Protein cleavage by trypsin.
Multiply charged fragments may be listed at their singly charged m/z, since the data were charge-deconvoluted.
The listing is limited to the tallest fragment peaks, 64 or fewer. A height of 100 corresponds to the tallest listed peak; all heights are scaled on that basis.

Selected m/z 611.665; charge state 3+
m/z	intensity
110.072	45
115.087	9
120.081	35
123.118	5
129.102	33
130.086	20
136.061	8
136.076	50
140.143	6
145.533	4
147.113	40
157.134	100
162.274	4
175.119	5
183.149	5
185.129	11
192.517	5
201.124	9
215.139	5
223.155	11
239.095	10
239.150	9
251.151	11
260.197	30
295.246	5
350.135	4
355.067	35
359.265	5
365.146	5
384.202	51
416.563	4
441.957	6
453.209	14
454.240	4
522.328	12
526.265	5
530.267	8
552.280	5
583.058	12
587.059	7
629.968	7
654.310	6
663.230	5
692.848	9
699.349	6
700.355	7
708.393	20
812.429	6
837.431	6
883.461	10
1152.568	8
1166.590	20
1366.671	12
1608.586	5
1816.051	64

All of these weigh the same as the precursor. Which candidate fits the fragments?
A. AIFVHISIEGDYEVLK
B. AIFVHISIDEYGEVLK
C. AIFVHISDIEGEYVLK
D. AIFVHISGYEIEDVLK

C, which is AIFVHISDIEGEYVLK. How many b and y ions match? 5 for A, 7 for B, 9 for C and 5 for D.

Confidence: 0.99
Annotated peaks: 110.072 Imm-H; 120.081 Imm-F; 129.102 y1-H2O; 130.086 y1-NH3; 136.076 Imm-Y; 147.113 y1; 157.134 a2; 185.129 b2; 201.124 int. IS; 223.155 int. HI-CO; 251.151 int. HI; 260.197 y2; 350.135 int. GEY; 359.265 y3; 384.202 int. FVH; 453.209 int. HISD; 522.328 y4; 708.393 y6; 837.431 y7; 883.461 b8; 1152.568 y10